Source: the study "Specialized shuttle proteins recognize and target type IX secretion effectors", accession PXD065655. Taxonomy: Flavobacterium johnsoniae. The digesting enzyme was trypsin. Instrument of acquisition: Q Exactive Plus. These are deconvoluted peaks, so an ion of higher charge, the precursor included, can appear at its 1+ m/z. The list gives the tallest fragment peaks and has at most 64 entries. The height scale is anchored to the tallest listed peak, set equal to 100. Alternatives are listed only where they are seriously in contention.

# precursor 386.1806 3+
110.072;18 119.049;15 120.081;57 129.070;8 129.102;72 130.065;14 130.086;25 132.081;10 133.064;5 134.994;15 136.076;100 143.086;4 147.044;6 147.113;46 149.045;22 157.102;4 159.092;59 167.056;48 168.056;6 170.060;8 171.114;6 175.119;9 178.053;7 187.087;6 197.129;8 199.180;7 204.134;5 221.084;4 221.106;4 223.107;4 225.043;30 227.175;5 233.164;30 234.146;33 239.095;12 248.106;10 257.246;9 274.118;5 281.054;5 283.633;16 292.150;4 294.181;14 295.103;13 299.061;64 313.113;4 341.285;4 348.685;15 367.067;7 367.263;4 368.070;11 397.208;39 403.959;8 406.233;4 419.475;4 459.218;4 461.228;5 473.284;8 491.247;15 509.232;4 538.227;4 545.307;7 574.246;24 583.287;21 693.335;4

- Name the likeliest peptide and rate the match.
  1) KADGSDWYSK	very strong

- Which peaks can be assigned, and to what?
  y1-18 at 129.102 | y1-17 at 130.086 | immonium Y at 136.076 | y1 at 147.113 | immonium W at 159.092 | b5-18(2+) at 221.106 | y2 at 234.146 | y4-17(2+) at 283.633 | y4(2+) at 292.150 | y3 at 397.208 | b5 at 459.218 | b6 at 574.246 | y4 at 583.287

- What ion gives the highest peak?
  Identity of m/z 136.076: immonium Y - the immonium ion of tyrosine.

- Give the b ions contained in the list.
  b5 and b6.